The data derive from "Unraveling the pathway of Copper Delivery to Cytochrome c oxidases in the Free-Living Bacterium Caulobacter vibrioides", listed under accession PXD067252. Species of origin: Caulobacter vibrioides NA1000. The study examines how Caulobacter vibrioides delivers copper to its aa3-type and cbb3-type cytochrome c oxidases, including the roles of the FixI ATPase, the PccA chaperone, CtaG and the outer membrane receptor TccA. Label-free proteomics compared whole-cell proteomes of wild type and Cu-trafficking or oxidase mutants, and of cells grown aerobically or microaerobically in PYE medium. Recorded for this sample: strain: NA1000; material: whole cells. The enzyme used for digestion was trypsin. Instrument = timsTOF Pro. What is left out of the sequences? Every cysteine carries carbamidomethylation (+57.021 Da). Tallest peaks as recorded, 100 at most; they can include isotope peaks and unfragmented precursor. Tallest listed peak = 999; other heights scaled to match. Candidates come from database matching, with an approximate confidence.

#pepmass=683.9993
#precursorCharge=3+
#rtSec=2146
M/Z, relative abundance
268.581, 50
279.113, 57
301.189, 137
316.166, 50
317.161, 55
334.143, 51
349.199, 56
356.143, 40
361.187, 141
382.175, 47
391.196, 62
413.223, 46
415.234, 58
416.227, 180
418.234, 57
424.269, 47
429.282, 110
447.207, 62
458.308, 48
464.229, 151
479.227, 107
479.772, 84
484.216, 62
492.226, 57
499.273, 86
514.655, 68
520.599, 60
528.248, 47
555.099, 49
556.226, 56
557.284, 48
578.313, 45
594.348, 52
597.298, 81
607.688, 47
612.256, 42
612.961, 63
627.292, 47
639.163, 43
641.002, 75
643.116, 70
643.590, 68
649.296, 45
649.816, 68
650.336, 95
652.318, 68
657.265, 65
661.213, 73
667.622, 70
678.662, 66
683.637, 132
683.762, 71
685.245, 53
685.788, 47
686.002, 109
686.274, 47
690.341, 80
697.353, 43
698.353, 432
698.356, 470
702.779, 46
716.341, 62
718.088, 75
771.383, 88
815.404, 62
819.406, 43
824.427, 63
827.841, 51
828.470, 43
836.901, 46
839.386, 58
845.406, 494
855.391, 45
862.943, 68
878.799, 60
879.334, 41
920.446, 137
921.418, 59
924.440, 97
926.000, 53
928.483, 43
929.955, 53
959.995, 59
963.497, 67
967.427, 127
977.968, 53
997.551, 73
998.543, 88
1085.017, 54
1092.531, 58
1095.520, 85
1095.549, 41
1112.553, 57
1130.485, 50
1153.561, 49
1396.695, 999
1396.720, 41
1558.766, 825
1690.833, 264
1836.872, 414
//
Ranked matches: {"GGVFMYPWDAREPDKPGK": "very strong, 99%"}
Mods: none; Theoretical neutral mass: 2048.9778 Da; Precursor error: -0.9 ppm; Backbone bonds with an ion: 7 of 17; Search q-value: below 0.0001; Protein: Fructose-1,6-bisphosphatase class 1 (fbp, Q9A8G9); Taxon: Caulobacter vibrioides
Annotation:
- 301.189: y(3)+
- 361.187: b(4)+
- 429.282: y(4)+
- 464.229: a(5)+
- 492.226: b(5)+
- 499.273: y(9)++
- 612.961: y(15)+++
- 698.356: y(12)++
- 836.901: y(14)-NH3++
- 845.406: y(14)++
- 997.551: y(9)+
- 1095.549: y(10)-NH3+
- 1558.766: y(13)+
- 1836.872: y(15)+